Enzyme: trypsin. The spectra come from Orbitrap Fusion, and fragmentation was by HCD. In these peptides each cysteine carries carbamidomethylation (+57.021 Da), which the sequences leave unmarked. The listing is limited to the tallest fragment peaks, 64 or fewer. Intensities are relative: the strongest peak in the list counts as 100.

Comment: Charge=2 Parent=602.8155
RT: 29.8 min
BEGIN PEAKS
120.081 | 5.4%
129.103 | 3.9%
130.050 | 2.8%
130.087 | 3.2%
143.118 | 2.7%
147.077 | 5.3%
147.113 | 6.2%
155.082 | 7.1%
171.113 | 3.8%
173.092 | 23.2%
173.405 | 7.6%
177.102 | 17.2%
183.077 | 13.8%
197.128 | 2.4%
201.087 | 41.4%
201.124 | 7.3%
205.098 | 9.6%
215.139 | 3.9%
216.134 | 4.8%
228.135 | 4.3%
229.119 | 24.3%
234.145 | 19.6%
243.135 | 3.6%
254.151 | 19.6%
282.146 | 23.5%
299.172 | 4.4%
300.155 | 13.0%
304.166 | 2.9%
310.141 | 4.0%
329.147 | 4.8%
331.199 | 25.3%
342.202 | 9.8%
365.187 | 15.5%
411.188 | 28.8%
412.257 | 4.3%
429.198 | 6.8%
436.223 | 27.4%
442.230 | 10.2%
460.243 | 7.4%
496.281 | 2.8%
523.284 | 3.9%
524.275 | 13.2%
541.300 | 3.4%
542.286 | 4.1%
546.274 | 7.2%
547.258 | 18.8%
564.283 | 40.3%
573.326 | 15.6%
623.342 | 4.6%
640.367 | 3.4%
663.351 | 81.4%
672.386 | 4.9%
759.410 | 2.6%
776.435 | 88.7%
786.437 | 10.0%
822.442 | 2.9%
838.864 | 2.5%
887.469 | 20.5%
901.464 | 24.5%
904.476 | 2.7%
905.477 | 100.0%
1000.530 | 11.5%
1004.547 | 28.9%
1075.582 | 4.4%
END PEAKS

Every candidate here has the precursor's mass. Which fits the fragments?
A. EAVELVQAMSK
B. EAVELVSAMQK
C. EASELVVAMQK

A, sequence EAVELVQAMSK.

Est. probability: 0.99
Interpreted peaks:
129.103  y1-H2O+
130.087  y1-NH3+
143.118  AV-CO internal
147.113  y1+
171.113  AV internal
173.092  a2+
183.077  b2-H2O+
201.087  b2+
201.124  VE-CO internal
215.139  EL-CO internal
216.134  y2-H2O+
228.135  VQ internal
229.119  VE internal
234.145  y2+
243.135  EL internal
282.146  b3-H2O+
299.172  VQA internal
300.155  b3+
342.202  VEL internal
365.187  y3+
411.188  b4-H2O+
412.257  LVQA internal
429.198  b4+
436.223  y4+
524.275  b5-H2O+
542.286  b5+
546.274  y5-H2O+
547.258  y5-NH3+
564.283  y5+
623.342  b6-H2O+
663.351  y6+
759.410  y7-NH3+
776.435  y7+
822.442  b8-H2O+
887.469  y8-H2O+
905.477  y8+
1004.547  y9+
1075.582  y10+